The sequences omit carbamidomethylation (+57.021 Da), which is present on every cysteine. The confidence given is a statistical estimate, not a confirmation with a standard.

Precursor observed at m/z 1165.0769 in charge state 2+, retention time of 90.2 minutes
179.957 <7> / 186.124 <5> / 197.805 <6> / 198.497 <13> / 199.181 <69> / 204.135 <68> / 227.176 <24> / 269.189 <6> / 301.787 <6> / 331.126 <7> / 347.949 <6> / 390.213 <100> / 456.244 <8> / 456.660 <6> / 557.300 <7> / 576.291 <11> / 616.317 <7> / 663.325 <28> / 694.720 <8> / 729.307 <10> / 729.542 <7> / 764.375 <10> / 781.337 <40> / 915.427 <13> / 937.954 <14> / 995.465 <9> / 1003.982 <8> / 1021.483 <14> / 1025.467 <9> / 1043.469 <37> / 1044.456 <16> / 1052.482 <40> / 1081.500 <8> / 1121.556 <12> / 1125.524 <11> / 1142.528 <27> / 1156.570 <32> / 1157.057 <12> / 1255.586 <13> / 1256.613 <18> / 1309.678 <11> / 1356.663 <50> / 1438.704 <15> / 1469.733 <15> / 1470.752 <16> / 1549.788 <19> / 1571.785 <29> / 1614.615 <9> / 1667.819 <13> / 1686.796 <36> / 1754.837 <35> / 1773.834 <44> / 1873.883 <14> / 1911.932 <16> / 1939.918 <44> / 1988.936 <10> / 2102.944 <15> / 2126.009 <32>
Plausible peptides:
- LINDTSDTLTLVEQTSWWGK, carrying a sodium ion in place of a proton (+21.982 Da) at an undetermined site - highly likely, 90%
Species: Sordaria macrospora
Ions assigned: 204.135 y(2), 390.213 y(3), 576.291 y(4), 663.325 y(5), 764.375 y(6), 1043.469 y(8), 1142.528 y(9), 1255.586 y(10), 1356.663 y(11), 1469.733 y(12), 1873.883 y(16), 1988.936 y(17), 2102.944 y(18), 227.176 b(2), 456.244 b(4), 557.300 b(5), 1939.918 b(17), 2126.009 b(18), 186.124 y(2)-18, 1667.819 y(14)-18, 1754.837 y(15)-18, 199.181 a(2), 1911.932 a(17), 1156.570 parent-17^2, 331.126 int(NDT)

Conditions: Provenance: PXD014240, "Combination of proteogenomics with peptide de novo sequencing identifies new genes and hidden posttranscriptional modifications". Species of origin: Sordaria macrospora. Sample conditions: strain: R19027 (wild type); genotype: wild type; genome: PRJNA391581; material: mycelium; time: 7 days; medium: BMM liquid medium; method: trypsin digestion, pH 8. The digest was prepared with trypsin.